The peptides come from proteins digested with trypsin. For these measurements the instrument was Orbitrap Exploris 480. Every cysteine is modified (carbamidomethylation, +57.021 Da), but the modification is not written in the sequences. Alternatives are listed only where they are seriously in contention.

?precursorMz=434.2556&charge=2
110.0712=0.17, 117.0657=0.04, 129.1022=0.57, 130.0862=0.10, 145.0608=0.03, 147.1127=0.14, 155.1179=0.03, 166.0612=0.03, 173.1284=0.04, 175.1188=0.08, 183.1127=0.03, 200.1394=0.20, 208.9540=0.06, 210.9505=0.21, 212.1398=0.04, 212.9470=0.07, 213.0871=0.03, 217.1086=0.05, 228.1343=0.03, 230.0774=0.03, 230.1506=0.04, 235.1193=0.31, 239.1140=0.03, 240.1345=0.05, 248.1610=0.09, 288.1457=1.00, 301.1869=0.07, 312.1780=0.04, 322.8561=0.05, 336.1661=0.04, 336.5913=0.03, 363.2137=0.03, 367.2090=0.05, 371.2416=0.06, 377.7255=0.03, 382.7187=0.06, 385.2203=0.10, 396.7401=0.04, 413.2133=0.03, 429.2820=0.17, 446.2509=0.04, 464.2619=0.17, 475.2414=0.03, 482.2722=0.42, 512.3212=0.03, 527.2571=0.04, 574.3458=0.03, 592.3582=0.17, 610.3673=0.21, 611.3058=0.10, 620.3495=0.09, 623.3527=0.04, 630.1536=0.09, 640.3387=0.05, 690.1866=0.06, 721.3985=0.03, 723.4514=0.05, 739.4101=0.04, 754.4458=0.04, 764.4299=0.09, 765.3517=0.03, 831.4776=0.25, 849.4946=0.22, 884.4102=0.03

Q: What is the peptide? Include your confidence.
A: GSIKPHTK, probability 0.99

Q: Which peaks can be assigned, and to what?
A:
129.1022	y1-H2O
482.2722	y4
610.3673	y5
464.2619	y4-H2O
592.3582	y5-H2O
110.0712	immonium H
147.1127	y1
130.0862	y1-NH3
385.2203	y3
248.1610	y2
620.3495	b6
367.2090	y3-H2O
240.1345	b3-H2O
723.4514	y6
396.7401	y7-H2O 2+
230.1506	a3
117.0657	a2
336.1661	internal PHT
363.2137	internal KPH
721.3985	b7
145.0608	b2

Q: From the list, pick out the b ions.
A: b2, b6 and b7.

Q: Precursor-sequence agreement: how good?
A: Referenced to the computed m/z of 434.2560, the error is -0.9 ppm.

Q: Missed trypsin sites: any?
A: No site was missed.

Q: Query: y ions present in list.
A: y1, y2, y3, y4, y5 and y6.